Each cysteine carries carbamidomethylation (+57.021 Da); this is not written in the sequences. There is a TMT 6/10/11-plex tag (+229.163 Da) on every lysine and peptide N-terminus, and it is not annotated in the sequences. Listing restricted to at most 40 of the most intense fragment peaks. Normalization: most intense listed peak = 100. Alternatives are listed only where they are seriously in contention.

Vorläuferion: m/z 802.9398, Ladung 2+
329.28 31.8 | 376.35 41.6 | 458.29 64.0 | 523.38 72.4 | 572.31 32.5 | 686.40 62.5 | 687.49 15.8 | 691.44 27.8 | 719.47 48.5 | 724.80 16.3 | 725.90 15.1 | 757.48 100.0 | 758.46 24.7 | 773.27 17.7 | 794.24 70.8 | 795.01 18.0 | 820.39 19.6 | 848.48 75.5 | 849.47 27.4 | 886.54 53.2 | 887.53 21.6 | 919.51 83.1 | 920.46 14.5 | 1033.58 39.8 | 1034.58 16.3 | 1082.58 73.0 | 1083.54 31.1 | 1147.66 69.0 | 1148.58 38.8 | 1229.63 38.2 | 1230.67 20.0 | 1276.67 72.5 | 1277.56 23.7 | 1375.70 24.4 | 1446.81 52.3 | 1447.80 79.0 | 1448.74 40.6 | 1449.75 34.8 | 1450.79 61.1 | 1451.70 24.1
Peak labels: y1 +K at 376.35, y2 +F at 523.38, y3 +Y at 686.40, y4 +A at 757.48, y5 +E at 886.54, y6 +F at 1033.58, y7 +N at 1147.66, y8 +E at 1276.67, b1 +V at 329.28, b2 +E at 458.29, b3 +N at 572.31, b4 +F at 719.47, b5 +E at 848.48, b6 +A at 919.51, b7 +Y at 1082.58, b8 +F at 1229.63, a4 at 691.44, a5 at 820.39, precursor-H2O 2+ at 794.24, y3 13C at 687.49, y4 13C at 758.46, b5 13C at 849.47, y5 13C at 887.53, b6 13C at 920.46, y6 13C at 1034.58, b7 13C at 1083.54, y7 13C at 1148.58, b8 13C at 1230.67, y8 13C at 1277.56
Likeliest peptide: VENFEAYFK - very strong, 99%
Mods: only the fixed ones | Calculated mass: 1603.8652 Da | Error: -0.1 ppm | Explained intensity: 77% | Bonds covered: 8 of 8 | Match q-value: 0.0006 | From protein: Receptor-type tyrosine-protein phosphatase eta (PTPRJ, Q12913) | Location: 1023-1031 | Protein's organism: Homo sapiens | Order not shown by the fragments: none

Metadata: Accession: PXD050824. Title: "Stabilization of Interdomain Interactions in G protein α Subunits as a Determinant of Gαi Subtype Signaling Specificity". Organism: Homo sapiens. The proteins underwent trypsin digestion. Acquisition: CID on Orbitrap Fusion. Fragments were measured at unit resolution, so match them within 0.5 m/z.